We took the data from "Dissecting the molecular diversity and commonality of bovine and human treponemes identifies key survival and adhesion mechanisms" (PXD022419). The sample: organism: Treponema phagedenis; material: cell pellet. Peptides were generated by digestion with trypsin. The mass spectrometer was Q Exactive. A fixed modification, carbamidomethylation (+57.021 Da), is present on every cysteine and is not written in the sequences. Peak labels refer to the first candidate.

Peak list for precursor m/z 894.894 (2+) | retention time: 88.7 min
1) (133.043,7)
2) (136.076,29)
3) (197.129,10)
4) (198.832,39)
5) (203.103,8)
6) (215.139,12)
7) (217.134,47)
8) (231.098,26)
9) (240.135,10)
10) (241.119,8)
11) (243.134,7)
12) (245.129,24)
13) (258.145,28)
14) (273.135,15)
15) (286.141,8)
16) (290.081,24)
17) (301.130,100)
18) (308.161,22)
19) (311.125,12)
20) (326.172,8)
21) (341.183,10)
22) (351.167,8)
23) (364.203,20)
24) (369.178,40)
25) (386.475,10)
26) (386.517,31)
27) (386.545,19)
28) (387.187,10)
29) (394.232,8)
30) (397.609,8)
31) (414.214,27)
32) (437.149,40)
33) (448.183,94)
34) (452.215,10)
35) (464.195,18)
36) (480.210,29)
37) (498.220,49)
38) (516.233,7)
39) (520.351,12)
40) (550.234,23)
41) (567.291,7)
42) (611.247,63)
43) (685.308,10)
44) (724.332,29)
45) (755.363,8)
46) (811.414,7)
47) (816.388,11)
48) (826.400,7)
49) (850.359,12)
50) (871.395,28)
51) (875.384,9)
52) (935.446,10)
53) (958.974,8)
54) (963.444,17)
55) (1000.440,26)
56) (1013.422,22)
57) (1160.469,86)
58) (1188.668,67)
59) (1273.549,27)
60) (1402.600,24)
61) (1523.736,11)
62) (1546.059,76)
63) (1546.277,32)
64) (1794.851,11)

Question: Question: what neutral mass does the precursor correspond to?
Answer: The expression (m/z − 1.00728) × 2 evaluates to 1787.773 Da.

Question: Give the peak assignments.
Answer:
| m/z | ion |
|---|---|
| 133.043 | Imm-C(cam) |
| 136.076 | Imm-Y |
| 258.145 | a3 |
| 286.141 | b3 |
| 311.125 | y2 |
| 369.178 | b4-H2O |
| 387.187 | b4 |
| 414.214 | internal IYH |
| 437.149 | internal CEF |
| 448.183 | y3 |
| 464.195 | internal YHY |
| 498.220 | b5-H2O |
| 516.233 | b5 |
| 550.234 | internal ICEF |
| 611.247 | y4 |
| 724.332 | y5 |
| 871.395 | y6 |
| 1000.440 | y7 |
| 1160.469 | y8 |
| 1273.549 | y9 |
| 1402.600 | y10 |

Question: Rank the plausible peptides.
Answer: N[+0.9840]GLTEICEFIYHYE (0.98)

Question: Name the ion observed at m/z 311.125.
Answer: For m/z 311.125, the assignment is y2: the last 2 residues (YE), charge 1+.